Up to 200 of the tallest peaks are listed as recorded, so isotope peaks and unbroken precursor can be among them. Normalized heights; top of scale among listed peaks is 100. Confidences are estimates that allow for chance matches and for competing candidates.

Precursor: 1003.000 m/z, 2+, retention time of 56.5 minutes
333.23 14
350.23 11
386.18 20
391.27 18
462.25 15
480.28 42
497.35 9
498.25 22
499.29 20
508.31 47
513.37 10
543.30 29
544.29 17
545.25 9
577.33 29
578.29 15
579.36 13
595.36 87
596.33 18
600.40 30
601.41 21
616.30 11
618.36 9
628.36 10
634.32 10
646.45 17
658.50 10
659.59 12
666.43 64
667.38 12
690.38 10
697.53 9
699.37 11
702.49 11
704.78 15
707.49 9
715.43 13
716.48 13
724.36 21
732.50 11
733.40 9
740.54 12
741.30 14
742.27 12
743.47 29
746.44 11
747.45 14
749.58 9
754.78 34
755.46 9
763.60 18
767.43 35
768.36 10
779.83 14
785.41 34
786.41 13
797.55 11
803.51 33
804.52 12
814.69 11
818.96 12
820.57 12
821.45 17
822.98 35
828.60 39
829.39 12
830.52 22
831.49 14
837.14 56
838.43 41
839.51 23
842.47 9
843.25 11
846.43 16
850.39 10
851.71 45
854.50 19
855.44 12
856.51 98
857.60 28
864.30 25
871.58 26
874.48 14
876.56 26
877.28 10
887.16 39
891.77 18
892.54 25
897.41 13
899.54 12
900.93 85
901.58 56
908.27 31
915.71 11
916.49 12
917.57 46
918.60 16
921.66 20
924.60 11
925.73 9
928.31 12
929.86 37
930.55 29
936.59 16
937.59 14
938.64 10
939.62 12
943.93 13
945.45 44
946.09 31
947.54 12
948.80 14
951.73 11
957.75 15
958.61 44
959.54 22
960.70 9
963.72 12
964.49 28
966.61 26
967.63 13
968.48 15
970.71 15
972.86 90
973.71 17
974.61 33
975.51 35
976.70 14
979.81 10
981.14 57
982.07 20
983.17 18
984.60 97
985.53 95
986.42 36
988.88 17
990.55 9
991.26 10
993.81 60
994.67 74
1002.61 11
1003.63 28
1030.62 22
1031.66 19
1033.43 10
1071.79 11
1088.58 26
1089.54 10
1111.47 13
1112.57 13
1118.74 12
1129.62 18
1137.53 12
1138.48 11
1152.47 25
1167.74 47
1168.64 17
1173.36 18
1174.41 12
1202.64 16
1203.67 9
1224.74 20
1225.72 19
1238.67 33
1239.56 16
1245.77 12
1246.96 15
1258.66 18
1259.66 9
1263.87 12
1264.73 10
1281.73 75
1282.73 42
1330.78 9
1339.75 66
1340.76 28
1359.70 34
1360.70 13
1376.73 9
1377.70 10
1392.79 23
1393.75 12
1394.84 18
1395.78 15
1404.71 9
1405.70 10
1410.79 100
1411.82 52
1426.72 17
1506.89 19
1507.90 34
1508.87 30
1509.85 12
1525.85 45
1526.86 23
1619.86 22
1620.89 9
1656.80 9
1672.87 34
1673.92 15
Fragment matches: 333.23 y2, 350.23 b3, 480.28 y3, 497.35 b4, 666.43 y5, 667.38 y5+i, 707.49 b6-NH3, 724.36 b6, 803.51 y6, 804.52 y6+i, 821.45 b8-NH3, 828.60 y14^2, 837.14 b15^2, 838.43 b8, 839.51 b8+i, 899.54 y7-H2O, 917.57 y7, 918.60 y7+i, 975.51 b9, 976.70 b9+i, 993.81 parent-H2O^2, 1030.62 y8, 1088.58 b10, 1089.54 b10+i, 1167.74 y9, 1168.64 y9+i, 1202.64 b11, 1203.67 b11+i, 1224.74 y10, 1225.72 y10+i, 1281.73 y11, 1282.73 y11+i, 1339.75 b12, 1340.76 b12+i, 1394.84 y12, 1395.78 y12+i, 1426.72 b13, 1508.87 y13, 1509.85 y13+i, 1525.85 b14, 1526.86 b14+i, 1672.87 b15, 1673.92 b15+i
Peptide matches: {"DYAFNLGGHINHSVFWK": "fairly confident, 90%"}
Molecular formula: C95H129N25O24
Calculated monoisotopic mass: 2003.9642 Da
Matched intensity: 26%
Cleavages seen: 13 of 16
Taxon: Cutibacterium granulosum

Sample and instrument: Sample organism: Cutibacterium granulosum DSM 20700. Protease: trypsin. Recorded with CID fragmentation (instrument: Orbitrap Fusion Lumos). Fragments were measured at unit resolution, so match them within 0.5 m/z.